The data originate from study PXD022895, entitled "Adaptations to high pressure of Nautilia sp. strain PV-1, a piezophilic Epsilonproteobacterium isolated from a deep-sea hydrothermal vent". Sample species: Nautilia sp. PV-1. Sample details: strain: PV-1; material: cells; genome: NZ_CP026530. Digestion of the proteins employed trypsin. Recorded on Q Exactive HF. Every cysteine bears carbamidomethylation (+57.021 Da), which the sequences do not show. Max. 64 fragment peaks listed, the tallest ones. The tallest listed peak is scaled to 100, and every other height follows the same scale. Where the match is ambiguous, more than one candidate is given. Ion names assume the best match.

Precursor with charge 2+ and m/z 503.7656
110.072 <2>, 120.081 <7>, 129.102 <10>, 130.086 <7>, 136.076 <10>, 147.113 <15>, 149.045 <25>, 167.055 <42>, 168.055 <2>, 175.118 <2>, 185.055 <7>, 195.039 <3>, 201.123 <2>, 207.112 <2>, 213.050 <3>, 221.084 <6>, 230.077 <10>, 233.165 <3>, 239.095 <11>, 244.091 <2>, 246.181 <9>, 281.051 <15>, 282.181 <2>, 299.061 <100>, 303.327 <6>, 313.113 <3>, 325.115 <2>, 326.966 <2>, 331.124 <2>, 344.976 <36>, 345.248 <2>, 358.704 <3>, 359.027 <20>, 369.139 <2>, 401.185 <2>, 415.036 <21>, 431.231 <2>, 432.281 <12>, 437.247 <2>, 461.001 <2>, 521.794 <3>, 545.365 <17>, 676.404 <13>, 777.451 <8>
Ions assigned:
| m/z | ion |
|---|---|
| 147.113 | y1 +K |
| 246.181 | y2 +V |
| 345.248 | y3 +V |
| 432.281 | y4 +S |
| 545.365 | y5 +L |
| 676.404 | y6 +M |
| 777.451 | y7 +T |
| 230.077 | b2 +DN |
| 331.124 | b3 +T |
| 129.102 | y1-H2O |
| 130.086 | y1-NH3 |
| 437.247 | y8-H2O^2 |
| 213.050 | b2-NH3 |
| 313.113 | b3-H2O |
| 431.231 | int(MLSV) |
Candidates, best first:
1. DNTMLSVVK (moderate, 65%)
2. DNTMISVVK (very low, 30%)
The I/L forms fit the peaks equally well.
Observed mass: 1005.517 Da